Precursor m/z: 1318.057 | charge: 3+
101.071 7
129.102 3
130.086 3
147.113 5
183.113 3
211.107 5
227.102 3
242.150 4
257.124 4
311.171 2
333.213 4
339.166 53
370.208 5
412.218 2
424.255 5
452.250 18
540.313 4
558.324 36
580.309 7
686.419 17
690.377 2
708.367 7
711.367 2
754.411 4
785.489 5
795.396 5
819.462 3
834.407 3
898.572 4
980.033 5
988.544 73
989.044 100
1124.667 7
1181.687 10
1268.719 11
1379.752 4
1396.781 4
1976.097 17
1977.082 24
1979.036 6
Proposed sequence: GWSWIFLFLLSGTAGVHSQVQLQQSGPELVKPGASVK (fairly high)
Theoretical neutral mass: 3951.1047 Da; Explained intensity: 66%; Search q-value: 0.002
Matched peaks:
101.071 7 immonium Q
129.102 3 y1-18
130.086 3 y1-17
147.113 5 y1
183.113 3 none
211.107 5 none
227.102 3 int(PE)
242.150 4 int(QL)
257.124 4 int(QQ)
311.171 2 none
333.213 4 y3
339.166 53 none
370.208 5 int(QLQ)
412.218 2 int(PGASV)
424.255 5 none
452.250 18 none
540.313 4 y6-18
558.324 36 y6
580.309 7 none
686.419 17 y7
690.377 2 y14-17^2
708.367 7 none
711.367 2 none
754.411 4 y15-17^2
785.489 5 y8
795.396 5 none
819.462 3 y16^2
834.407 3 none
898.572 4 y9
980.033 5 none
988.544 73 y19-17^2
989.044 100 y19-17^2 13C
1124.667 7 y11
1181.687 10 y12
1268.719 11 y13
1379.752 4 y14-17
1396.781 4 y14
1976.097 17 none
1977.082 24 none
1979.036 6 none

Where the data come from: The digestion used trypsin. Acquired on Q Exactive HF with HCD.